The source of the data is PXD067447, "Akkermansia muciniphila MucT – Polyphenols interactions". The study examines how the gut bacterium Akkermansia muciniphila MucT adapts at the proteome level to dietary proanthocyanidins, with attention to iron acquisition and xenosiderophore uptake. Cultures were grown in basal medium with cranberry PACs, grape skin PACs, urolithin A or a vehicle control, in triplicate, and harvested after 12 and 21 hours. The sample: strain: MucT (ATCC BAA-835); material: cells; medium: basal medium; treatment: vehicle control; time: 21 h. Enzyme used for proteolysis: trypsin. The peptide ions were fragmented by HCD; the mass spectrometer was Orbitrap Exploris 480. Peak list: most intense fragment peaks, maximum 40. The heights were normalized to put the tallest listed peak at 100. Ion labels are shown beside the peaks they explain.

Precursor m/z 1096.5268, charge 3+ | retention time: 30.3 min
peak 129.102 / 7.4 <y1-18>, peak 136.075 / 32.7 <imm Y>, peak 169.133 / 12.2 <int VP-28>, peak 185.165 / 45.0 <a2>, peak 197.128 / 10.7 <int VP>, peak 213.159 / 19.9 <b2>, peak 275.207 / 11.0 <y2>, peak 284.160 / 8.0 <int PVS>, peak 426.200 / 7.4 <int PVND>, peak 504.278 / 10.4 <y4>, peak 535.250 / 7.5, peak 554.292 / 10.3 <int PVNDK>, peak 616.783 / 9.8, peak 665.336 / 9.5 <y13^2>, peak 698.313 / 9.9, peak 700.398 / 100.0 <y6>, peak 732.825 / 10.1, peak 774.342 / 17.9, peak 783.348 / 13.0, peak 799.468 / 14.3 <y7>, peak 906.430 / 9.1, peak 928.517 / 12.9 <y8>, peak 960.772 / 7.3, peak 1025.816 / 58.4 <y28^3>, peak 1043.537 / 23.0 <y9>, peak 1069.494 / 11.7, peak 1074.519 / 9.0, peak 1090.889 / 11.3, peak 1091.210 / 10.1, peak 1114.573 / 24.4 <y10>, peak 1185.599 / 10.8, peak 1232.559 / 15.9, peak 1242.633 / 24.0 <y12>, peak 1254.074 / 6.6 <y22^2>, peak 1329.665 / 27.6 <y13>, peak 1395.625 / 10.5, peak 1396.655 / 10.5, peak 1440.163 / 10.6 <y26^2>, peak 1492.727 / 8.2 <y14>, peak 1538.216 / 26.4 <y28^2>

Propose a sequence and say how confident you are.
IVPVSGVEHAEYYYSTYSGAADEVPVNDKK - confident